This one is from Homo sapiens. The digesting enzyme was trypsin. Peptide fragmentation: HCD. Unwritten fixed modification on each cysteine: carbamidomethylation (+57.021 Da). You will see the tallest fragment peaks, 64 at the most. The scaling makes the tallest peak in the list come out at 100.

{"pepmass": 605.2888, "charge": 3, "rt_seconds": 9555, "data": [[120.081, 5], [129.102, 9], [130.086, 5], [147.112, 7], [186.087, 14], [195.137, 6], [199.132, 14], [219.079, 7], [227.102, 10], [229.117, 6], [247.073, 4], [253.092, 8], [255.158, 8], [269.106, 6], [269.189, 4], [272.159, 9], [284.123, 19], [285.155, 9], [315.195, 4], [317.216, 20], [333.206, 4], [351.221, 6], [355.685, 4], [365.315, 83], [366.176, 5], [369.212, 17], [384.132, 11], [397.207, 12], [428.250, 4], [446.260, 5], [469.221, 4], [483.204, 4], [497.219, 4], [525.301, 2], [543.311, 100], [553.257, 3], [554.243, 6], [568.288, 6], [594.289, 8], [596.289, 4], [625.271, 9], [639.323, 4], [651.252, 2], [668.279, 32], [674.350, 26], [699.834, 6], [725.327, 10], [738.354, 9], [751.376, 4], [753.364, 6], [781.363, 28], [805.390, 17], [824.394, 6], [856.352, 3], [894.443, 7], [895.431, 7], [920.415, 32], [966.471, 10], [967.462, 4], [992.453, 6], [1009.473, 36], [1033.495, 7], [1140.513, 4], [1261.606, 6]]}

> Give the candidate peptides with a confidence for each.
(carb)-AAVMHDILDMMPEGIK
Match confidence: very strong

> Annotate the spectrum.
mz,ion
147.112,y1
317.216,y3
446.260,y4
543.311,y5
272.159,y5++
674.350,y6
805.390,y7
920.415,y8
1033.495,y9
1261.606,y11
699.834,y12++
186.087,b2
285.155,b3
553.257,b5
668.279,b6
781.363,b7
894.443,b8
1009.473,b9
1140.513,b10
129.102,y1-H2O
130.086,y1-NH3
428.250,y4-H2O
525.301,y5-H2O
753.364,a7
219.079,internal DM-CO
227.102,internal PE
229.117,internal DI
247.073,internal DM
253.092,internal HD
269.106,internal MH
284.123,internal PEG
366.176,internal HDI
384.132,internal MHD
397.207,internal PEGI

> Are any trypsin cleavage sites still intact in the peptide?
The peptide contains none.

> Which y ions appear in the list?
y1, y3, y4, y5, y6, y7, y8, y9, y11 and y12.